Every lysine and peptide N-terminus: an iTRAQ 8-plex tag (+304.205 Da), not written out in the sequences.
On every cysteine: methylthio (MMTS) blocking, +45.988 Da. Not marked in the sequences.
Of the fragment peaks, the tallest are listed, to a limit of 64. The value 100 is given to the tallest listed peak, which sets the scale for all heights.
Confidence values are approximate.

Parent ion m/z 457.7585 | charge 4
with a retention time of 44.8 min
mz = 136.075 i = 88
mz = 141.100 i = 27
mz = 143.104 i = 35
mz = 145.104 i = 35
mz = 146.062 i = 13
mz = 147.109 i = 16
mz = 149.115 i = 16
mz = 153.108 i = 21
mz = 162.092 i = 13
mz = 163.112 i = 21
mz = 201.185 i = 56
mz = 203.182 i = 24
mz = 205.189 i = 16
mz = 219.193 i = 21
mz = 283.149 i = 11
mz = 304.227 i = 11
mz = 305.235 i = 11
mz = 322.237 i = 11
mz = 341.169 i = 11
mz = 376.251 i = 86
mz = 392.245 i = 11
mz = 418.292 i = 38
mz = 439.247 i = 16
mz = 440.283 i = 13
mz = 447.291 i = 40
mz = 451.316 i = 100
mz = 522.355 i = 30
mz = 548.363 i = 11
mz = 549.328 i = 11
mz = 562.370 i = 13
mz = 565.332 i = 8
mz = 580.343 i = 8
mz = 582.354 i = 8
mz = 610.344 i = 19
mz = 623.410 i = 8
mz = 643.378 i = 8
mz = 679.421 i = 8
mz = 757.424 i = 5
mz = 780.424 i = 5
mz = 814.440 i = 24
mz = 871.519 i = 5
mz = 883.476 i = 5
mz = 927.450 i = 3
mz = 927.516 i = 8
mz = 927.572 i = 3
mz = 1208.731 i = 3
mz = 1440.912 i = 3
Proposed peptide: AAYFGIYDTAK (99%)
Modified residues: only the fixed ones
Molecular formula: C72[13C]14H130N18[15N]2O23
Calculated monoisotopic mass: 1827.0028 Da
Matched intensity: 44%
Backbone bonds with an ion: 9 of 10
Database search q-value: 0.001
Measured neutral mass: 1827.005 Da
Identified fragments: 136.08 Imm-Y, 376.25 b1, 447.29 b2, 451.32 y1, 522.36 y2, 582.35 a3, 610.34 b3, 623.41 y3, 757.42 b4, 814.44 b5, 883.48 y5-18, 927.52 b6

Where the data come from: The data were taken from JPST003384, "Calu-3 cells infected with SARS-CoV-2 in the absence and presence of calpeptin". Species sampled: Homo sapiens. Recorded for this sample: strain: Calu-3; material: cells. The proteins were cleaved with trypsin. The peptides were measured on TripleTOF 5600.